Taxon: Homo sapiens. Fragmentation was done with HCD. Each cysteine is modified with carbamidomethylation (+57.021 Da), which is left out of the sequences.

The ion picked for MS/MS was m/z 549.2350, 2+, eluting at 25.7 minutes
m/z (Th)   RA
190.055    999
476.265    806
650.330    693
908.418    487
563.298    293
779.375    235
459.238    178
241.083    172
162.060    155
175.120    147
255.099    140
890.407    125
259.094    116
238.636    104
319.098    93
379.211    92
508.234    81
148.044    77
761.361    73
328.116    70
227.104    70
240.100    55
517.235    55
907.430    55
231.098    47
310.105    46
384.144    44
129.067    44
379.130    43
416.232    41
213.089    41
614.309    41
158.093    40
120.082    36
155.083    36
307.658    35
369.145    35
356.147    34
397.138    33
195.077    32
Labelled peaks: y_1 +R at 175.120; y_3 +GF at 379.211; y_4 +P at 476.265; y_4++ at 238.636; y_5 +S at 563.298; y_6 +S at 650.330; y_8 +EQ at 907.430; y_1-NH3 at 158.093; y_4-NH3 at 459.238; y_7-NH3 at 761.361; y_8-NH3 at 890.407; internal PG at 155.083; immonium F at 120.082
Possible sequences: {"[+43.0058]-M[+15.9949]EQSSPGFR": "80%", "[+43.0058]-M[+15.9949]QESSPGFR": "10%"}
The peaks leave doubt about the order of one residue pair.
Observed mass: 1096.455 Da